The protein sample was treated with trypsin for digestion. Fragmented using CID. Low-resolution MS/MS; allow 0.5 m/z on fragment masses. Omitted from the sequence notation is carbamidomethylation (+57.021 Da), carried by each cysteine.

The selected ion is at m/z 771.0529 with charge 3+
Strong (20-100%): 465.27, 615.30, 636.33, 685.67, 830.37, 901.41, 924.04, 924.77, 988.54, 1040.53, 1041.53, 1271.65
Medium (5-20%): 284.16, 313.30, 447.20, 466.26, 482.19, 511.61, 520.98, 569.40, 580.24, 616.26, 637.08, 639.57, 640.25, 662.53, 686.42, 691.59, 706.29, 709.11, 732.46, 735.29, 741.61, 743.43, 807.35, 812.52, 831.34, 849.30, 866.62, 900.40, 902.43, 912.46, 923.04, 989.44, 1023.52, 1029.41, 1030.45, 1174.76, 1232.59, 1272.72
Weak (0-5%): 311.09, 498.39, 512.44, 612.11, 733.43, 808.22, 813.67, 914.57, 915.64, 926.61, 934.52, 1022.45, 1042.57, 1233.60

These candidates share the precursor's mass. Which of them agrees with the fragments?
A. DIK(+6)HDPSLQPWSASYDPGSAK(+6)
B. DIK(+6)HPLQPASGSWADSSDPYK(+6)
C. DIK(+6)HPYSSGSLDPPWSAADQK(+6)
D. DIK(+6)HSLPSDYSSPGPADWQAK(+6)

DIK(+6)HDPSLQPWSASYDPGSAK(+6), option A. Series b and y, matched ions: 21 for A, 3 for B, 6 for C and 2 for D.

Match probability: 0.99
Marked peaks: y3 = 311.09, y5-H2O = 447.20, y5 = 465.27, y5 M+1 = 466.26, b4-H2O = 482.19, b10^2 = 569.40, y6 = 580.24, b5 = 615.30, b5 M+1 = 616.26, y12^2 = 636.33, b11^2 = 662.53, b13^2 = 741.61, y7 = 743.43, y8 = 830.37, y8 M+1 = 831.34, y16^2 = 849.30, b15^2 = 866.62, y9 = 901.41, y9 M+1 = 902.43, b8 = 912.46, b16^2 = 924.04, y10 = 988.54, y10 M+1 = 989.44, b9-H2O = 1022.45, b9-NH3 = 1023.52, b9 = 1040.53, b9 M+1 = 1041.53, y12 = 1271.65, y12 M+1 = 1272.72